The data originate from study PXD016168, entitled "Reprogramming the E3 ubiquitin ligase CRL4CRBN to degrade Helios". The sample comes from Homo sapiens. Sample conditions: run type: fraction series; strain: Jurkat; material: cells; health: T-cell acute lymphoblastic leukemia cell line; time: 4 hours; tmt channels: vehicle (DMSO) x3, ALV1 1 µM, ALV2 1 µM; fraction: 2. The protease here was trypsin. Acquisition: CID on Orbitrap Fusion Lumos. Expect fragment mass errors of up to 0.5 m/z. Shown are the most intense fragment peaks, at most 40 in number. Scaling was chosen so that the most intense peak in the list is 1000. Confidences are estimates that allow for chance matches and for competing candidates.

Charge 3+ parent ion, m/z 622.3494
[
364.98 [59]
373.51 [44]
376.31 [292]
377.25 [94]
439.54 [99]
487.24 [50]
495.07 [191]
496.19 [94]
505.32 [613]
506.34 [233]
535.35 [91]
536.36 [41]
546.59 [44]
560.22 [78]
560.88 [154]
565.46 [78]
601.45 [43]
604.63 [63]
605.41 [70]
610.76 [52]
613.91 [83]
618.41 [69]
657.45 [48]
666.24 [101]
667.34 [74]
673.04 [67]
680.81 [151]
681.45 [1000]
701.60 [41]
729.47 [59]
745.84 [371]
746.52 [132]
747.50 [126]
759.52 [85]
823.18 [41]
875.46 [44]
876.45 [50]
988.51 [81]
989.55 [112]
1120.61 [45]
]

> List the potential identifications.
NVHLAPGWLMQLEK(tmt)
Probability: 99%

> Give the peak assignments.
y1 (376.31); y1 13C (377.25); y5(2+) (439.54); y2-18 (487.24); b9(2+) (495.07); y2 (505.32); y2 13C (506.34); b5 (535.35); b5 13C (536.36); b10(2+) (560.22); y3-17 (601.45); y3 (618.41); y9(2+) (666.24); b12(2+) (680.81); y10(2+) (701.60); y4-17 (729.47); b13(2+) (745.84); y4 (746.52); b8 (875.46); b9 (988.51)